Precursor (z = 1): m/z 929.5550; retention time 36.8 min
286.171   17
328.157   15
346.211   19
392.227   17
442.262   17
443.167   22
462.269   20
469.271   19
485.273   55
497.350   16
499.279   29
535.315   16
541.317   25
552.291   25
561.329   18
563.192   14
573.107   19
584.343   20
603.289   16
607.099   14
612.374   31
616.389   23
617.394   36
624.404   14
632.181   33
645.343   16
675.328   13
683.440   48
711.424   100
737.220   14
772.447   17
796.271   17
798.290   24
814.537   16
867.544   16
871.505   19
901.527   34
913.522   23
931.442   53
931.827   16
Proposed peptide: DVVKGIVSL
Probability: 0.90
Next best: TIQVGLVSL, probability 0.05
Modifications: none
Formula: C42H76N10O13
Calculated monoisotopic mass: 928.5593 Da
Precursor error: -12.5 ppm
Bonds covered: 6 of 8
Residues whose order the peaks leave open: S8-L9
Peak assignments (best match): y6 616.39, y8 +VV 814.54, b4 442.26, b5 +G 499.28, b6 +I 612.37, b7 +V 711.42, a3 286.17, a7 683.44

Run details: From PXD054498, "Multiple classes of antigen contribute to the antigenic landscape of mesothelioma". The sample was prepared from Homo sapiens. Sample details: material: pleural effusion cells; clinical group: epithelioid malignant pleural mesothelioma; extract: HLA class I peptides (W6/32 immunoprecipitation). These are peptides measured without any protease digest. Acquisition instrument: Bruker Daltonics timsTOF series.